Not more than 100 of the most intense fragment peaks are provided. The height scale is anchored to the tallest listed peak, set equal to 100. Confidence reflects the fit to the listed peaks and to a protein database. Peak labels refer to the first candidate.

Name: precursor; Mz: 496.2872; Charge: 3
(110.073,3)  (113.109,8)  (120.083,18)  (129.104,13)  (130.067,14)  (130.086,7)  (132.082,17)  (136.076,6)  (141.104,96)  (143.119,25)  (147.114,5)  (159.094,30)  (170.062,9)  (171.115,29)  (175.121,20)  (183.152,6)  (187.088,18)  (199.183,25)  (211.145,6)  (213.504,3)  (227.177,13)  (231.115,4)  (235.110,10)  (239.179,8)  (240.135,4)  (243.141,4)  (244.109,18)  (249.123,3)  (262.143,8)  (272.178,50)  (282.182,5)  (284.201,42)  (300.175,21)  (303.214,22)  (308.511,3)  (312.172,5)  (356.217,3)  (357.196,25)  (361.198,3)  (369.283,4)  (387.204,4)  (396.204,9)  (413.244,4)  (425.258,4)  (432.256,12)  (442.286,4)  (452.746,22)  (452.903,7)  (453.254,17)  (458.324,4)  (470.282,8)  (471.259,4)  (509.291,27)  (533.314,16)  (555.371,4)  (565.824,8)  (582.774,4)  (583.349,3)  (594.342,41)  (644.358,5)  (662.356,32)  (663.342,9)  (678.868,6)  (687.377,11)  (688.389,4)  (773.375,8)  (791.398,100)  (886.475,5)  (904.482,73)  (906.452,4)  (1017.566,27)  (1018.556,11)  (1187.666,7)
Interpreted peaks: 175.121 y1 +R, 303.214 y2 +K, 432.256 y3 +E, 533.314 y4 +T, 662.356 y5 +E, 791.398 y6 +E, 396.204 y6^2+, 904.482 y7 +I, 452.746 y7^2+, 1017.566 y8 +L, 509.291 y8^2+, 565.824 y9^2+ +L, 1187.666 y10 +G, 594.342 y10^2+, 687.377 y11^2+ +W, 300.175 b2 +LW, 357.196 b3 +G, 470.282 b4 +L, 773.375 y6-H2O, 387.204 y6-H2O^2+, 886.475 y7-H2O, 678.868 y11-NH3^2+, 272.178 a2, 442.286 a4, 143.119 int. GL-CO, 171.115 int. GL, 199.183 int. LL-CO, 227.177 int. LL, 244.109 int. WG, 284.201 int. GLL, 159.094 W immonium
Sequence: LWGLLIEETEKR
Probability correct: 99%
Close rivals: none found
Mods: none | Formula: C68H111N17O20 | Monoisotopic mass: 1485.8191 Da | Mass error: +13.9 ppm | Bonds covered: 11 of 11 | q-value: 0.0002 | From protein: Spectrin beta chain, non-erythrocytic 1 (SPTBN1, Q01082) | Location: 1573-1584 | Measured neutral mass: 1485.840 Da | Termini: one end was not made by the enzyme | Residues the ladder does not order: none

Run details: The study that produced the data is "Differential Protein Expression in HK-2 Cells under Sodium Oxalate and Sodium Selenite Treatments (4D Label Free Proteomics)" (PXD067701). Organism of origin: Homo sapiens. Sample conditions: strain: HK-2; material: cells. Peptides were produced with trypsin as the protease. Instrument: Q Exactive (fragmentation by HCD).